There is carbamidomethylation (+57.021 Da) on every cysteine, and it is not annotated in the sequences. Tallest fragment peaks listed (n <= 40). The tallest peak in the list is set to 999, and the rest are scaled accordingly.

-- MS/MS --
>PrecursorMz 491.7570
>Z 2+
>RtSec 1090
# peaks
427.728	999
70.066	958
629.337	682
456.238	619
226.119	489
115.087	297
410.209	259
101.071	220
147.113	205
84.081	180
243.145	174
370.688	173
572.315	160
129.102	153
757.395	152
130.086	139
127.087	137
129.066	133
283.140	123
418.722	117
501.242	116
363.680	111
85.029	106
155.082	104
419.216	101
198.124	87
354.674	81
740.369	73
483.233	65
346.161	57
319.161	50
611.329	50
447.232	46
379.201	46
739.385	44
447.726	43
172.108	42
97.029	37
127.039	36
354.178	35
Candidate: AGPQGPRGDK
Assignment confidence: secure
PTMs: none
Molecular formula: C40H67N15O14
Precursor mass error: +0.3 ppm
Explained intensity: 82%
Cleavages seen: 7 of 9
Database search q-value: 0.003
Taxon: Homo sapiens
Observed mass: 981.499 Da
Peptide ends: one end was not made by the enzyme
Order not fixed by the main ion series: P6-R7, G8-D9
Assigned peaks: 70.066 = imm P, 84.081 = imm K-NH3, 101.071 = a2, 127.087 = internal GP-CO, 129.066 = b2, 129.102 = y1-H2O, 130.086 = y1-NH3, 147.113 = y1, 155.082 = internal GP, 198.124 = a3, 226.119 = b3, 283.140 = internal GPQ, 319.161 = y3, 354.178 = b4, 370.688 = y7-NH3 2+, 379.201 = y7 2+, 418.722 = y8-H2O 2+, 419.216 = y8-NH3 2+, 427.728 = y8 2+, 447.232 = y9-H2O 2+, 447.726 = y9-NH3 2+, 456.238 = y9 2+, 572.315 = y5, 611.329 = y6-H2O, 629.337 = y6, 739.385 = y7-H2O, 740.369 = y7-NH3, 757.395 = y7

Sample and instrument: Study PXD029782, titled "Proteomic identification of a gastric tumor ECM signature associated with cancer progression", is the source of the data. The material is from Homo sapiens. Conditions of this sample: material: normal distant gastric mucosa ECM (decellularized); clinical group: gastric adenocarcinoma patient. Enzyme used for proteolysis: trypsin. Precursors were fragmented using HCD; instrument: Q Exactive.